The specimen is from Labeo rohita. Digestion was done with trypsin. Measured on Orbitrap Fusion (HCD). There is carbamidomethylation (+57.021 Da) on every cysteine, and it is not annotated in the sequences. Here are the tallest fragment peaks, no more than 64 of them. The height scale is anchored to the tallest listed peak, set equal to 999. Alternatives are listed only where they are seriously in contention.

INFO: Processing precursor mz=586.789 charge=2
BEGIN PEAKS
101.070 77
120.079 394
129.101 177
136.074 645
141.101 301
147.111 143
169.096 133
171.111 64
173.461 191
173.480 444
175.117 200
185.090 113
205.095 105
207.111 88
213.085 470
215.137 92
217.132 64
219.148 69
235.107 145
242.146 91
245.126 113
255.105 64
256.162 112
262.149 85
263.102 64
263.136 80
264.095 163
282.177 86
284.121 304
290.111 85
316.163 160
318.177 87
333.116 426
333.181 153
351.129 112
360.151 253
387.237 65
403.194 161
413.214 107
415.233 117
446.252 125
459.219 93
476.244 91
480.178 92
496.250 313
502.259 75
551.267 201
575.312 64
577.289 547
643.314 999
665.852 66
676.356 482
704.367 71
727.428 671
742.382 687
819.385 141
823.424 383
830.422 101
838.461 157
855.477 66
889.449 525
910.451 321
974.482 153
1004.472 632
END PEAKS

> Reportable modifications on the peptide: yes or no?
No modifications to list.

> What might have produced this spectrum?
APDFVFYASR - very high, 99%

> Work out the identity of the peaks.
{"y5": 643.314, "y6": 742.382, "imm. Y": 136.074, "y8": 1004.472, "y7": 889.449, "internal-PD": 213.085, "imm. F": 120.079, "y4": 496.250, "b3": 284.121, "a2": 141.101, "internal-PDF": 360.151, "y9(2+)": 551.267, "y1": 175.117, "y3-NH3": 316.163, "y3": 333.181, "internal-YA": 235.107, "b2": 169.096, "internal-PD-CO": 185.090, "internal-PDFV": 459.219, "internal-YA-CO": 207.111, "y2": 262.149, "internal-DF": 263.102}